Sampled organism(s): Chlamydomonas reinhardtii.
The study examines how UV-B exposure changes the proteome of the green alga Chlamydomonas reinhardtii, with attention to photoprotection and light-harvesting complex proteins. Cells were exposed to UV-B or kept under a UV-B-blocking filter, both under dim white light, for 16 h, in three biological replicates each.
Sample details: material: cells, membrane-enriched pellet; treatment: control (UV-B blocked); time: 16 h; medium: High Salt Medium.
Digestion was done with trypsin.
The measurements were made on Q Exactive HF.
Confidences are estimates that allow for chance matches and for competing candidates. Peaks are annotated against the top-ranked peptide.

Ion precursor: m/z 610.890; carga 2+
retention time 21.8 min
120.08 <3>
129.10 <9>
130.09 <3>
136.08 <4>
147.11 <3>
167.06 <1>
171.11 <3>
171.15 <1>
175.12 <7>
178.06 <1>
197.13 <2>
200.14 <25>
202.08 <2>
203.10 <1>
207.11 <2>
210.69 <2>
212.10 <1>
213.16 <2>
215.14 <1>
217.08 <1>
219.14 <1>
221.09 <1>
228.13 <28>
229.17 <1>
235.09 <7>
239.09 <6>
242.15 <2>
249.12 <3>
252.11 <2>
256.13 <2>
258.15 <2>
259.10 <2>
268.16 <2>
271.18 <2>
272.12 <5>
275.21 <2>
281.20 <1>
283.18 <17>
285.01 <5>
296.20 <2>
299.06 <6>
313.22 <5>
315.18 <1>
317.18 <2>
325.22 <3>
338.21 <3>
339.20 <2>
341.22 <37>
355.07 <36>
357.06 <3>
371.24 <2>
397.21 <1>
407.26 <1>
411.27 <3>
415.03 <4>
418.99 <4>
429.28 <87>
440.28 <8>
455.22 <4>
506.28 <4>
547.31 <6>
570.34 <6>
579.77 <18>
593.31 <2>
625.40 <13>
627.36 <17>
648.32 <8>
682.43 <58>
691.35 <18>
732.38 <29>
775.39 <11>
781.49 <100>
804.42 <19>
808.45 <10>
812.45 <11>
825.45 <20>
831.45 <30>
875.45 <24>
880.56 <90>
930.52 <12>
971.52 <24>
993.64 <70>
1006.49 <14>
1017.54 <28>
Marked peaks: 781.49: y(8), 880.56: y(9), 429.28: y(4), 993.64: y(10), 682.43: y(7), 341.22: b(3), 228.13: b(2), 200.14: a(2), 283.18: internal PGK, 625.40: y(6), 129.10: y(1)-H2O, 440.28: b(4), 313.22: a(3), 147.11: y(1), 411.27: y(4)-H2O, 130.09: y(1)-NH3, 213.16: internal LV, 197.13: internal PV, 275.21: y(2)
Call: NILVVGPVPGKK
Conf.: very strong
Modifications: none
Bonds covered: 8 of 11
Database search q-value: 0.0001
Taxon: Chlamydomonas reinhardtii